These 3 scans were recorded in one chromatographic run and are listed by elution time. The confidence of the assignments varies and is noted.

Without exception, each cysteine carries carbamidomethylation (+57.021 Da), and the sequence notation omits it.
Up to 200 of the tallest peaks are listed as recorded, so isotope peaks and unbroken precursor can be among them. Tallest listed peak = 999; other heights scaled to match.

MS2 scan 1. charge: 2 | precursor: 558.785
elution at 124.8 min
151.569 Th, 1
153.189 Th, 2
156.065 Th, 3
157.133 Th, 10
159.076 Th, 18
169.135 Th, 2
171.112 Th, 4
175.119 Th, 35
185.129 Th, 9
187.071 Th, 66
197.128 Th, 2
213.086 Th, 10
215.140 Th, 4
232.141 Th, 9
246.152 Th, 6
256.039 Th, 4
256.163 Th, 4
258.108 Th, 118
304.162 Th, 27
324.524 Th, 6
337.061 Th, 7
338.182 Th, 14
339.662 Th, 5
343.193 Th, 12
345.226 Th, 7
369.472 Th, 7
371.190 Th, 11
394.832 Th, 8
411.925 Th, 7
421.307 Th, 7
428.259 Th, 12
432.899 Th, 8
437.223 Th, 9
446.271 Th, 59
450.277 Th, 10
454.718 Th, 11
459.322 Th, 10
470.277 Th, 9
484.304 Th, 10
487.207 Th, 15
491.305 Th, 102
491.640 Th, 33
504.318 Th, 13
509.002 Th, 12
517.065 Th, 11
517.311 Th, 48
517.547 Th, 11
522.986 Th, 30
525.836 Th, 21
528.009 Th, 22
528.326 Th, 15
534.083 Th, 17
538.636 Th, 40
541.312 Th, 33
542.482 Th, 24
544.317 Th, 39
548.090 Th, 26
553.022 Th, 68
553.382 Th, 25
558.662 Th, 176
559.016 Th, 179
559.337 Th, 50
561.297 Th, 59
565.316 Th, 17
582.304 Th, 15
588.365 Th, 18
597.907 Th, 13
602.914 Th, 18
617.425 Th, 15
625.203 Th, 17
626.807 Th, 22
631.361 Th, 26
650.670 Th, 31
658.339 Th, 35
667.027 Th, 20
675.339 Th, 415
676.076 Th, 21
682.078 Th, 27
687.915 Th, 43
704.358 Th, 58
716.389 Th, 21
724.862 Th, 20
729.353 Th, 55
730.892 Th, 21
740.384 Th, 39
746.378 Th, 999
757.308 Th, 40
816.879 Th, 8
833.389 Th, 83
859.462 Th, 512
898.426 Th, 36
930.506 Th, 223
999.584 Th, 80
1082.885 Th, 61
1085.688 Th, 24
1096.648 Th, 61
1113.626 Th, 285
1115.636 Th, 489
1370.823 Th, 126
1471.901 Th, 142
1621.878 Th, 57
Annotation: 175.119 = y1 +R, 232.141 = y2 +G, 345.226 = y3 +L, 446.271 = y4 +T, 561.297 = y5 +D, 675.339 = y6 +N, 746.378 = y7 +A, 859.462 = y8 +L, 930.506 = y9 +A, 187.071 = b2 +DA, 258.108 = b3 +A, 371.190 = b4 +L, 428.259 = y4-H2O, 729.353 = y7-NH3, 159.076 = a2, 157.133 = internal AL-CO, 171.112 = internal LG, 185.129 = internal AL, 197.128 = internal TL-H2O, 215.140 = internal TL, 256.163 = internal AAL
Likeliest peptide: DAALANDTLGR (99%)
Species: Physcomitrium patens | Measured neutral mass: 1115.555 Da | Residues whose order the peaks leave open: D1-A2

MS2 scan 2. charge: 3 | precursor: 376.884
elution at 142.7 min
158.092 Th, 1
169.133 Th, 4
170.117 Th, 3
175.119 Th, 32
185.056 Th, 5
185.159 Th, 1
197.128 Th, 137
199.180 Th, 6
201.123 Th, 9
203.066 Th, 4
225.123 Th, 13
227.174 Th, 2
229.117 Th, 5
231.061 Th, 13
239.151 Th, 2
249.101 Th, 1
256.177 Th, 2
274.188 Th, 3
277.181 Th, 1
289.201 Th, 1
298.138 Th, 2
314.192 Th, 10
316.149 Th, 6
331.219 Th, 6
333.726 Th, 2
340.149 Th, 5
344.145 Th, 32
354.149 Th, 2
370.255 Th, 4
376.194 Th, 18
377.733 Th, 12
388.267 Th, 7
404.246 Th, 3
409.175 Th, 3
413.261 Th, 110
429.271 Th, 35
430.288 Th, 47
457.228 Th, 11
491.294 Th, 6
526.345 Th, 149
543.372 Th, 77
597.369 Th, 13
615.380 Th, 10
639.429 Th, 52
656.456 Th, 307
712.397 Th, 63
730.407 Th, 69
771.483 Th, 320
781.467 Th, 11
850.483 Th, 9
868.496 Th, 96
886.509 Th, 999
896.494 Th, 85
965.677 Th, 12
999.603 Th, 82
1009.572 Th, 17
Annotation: 175.119 = y1 +R, 331.219 = y2 +R, 430.288 = y3 +V, 543.372 = y4 +I, 656.456 = y5 +L, 771.483 = y6 +D, 886.509 = y7 +D, 158.092 = y1-NH3, 314.192 = y2-NH3, 413.261 = y3-NH3, 526.345 = y4-NH3, 639.429 = y5-NH3, 868.496 = y7-H2O, 491.294 = y8-H2O^2+, 225.123 = b2-H2O, 340.149 = b3-H2O, 199.180 = internal LI-CO, 201.123 = internal ID-CO, 203.066 = internal DD-CO, 227.174 = internal LI, 229.117 = internal ID, 231.061 = internal DD, 256.177 = internal VR, 344.145 = internal IDD, 457.228 = internal IDDL
Likeliest peptide: EIDDLIVRR (99%)
Species: Physcomitrium patens | Measured neutral mass: 1127.630 Da | Residues whose order the peaks leave open: E1-I2

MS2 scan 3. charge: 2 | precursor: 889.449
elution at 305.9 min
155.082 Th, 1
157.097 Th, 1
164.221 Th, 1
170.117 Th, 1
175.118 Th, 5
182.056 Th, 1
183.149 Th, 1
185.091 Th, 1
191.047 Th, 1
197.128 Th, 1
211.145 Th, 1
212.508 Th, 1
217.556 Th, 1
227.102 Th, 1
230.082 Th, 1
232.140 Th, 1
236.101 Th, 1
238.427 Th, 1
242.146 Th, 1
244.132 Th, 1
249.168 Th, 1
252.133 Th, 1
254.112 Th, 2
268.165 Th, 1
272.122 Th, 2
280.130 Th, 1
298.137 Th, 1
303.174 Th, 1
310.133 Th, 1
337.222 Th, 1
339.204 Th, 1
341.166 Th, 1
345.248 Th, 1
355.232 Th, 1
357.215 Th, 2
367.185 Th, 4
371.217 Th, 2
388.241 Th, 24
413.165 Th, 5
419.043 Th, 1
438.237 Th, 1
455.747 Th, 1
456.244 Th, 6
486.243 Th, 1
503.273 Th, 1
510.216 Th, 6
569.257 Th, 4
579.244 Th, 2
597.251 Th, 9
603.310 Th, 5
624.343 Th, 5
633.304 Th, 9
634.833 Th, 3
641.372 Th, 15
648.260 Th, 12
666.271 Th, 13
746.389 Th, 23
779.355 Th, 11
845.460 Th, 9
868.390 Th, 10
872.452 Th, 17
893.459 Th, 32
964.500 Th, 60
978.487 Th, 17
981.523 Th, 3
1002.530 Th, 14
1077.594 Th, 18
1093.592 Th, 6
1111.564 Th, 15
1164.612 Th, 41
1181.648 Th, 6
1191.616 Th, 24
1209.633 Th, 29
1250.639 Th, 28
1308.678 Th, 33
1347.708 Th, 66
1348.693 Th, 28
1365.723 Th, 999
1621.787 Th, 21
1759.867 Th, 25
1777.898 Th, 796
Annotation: 175.118 = y1 +R, 388.241 = y3 +GR, 503.273 = y4 +D, 981.523 = y8, 1181.648 = y10 +SI, 634.833 = y11^2+ +S, 1365.723 = y12 +P, 298.137 = b3 +(pyro)-QSV, 413.165 = b4 +D, 510.216 = b5 +P, 597.251 = b6 +S, 868.390 = b9 +SIA, 371.217 = y3-NH3, 486.243 = y4-NH3, 633.304 = y5-NH3, 746.389 = y6-NH3, 893.459 = y7-NH3, 964.500 = y8-NH3, 1077.594 = y9-NH3, 1164.612 = y10-NH3, 1347.708 = y12-H2O, 1348.693 = y12-NH3, 280.130 = b3-H2O, 579.244 = b6-H2O, 666.271 = b7-H2O, 779.355 = b8-H2O, 569.257 = a6, 1777.898 = precursor, 157.097 = internal PS-CO, 185.091 = internal PS, 254.112 = internal PSS-H2O, 272.122 = internal PSS, 456.244 = internal PSSIA, 603.310 = internal PSSIAF
Likeliest peptide: (pyro)-QSVDPSSIAFLFDGRR (60%)
Measured neutral mass: 1776.883 Da

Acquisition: The specimen is from Physcomitrium patens. The digesting enzyme was trypsin. Data were collected on LTQ Orbitrap Velos.